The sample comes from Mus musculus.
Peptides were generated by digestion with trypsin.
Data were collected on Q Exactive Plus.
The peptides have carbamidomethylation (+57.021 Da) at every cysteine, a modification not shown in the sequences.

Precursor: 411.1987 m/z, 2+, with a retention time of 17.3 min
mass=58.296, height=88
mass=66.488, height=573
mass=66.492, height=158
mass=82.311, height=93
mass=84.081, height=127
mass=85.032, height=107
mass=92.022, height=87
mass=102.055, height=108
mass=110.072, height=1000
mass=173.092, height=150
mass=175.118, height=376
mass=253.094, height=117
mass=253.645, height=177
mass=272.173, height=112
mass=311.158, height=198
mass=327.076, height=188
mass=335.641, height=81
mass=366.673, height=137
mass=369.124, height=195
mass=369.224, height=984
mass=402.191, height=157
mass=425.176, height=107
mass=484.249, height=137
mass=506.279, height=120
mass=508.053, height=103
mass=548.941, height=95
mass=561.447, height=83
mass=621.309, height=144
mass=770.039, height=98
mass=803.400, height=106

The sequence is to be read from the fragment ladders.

Given a precursor m/z of 411.1987 and a charge of 2+, the neutral mass equals 820.383 Da.

The y ladder begins at 19.018 (water plus a proton) and is read from the C-terminus:
y1 175.118: +156.100 = R
y2 272.173: +97.055 = P
y3 369.224: +97.051 = P
y4 506.279: +137.055 = H
y5 621.309: +115.030 = D
Taking the last y ion from MH+ leaves 200.08 = perhaps A + E (order unknown)

Reading, N- to C-terminus: <gap 200.08>DHPPR (unresolved stretches are given as masses).

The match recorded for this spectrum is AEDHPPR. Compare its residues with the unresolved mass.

Gap 200.08 -> AE (200.080)
The peptide's calculated mass is 820.383 Da.

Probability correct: 99%
Peak assignments: immonium E (102.055) | immonium H (110.072) | a2 (173.092) | y1 (175.118) | internal-DH (253.094) | y4²⁺ (253.645) | y2 (272.173) | y5²⁺ (311.158) | y6-H2O²⁺ (366.673) | y3 (369.224) | p-H2O²⁺ (402.191) | y4 (506.279) | y5 (621.309)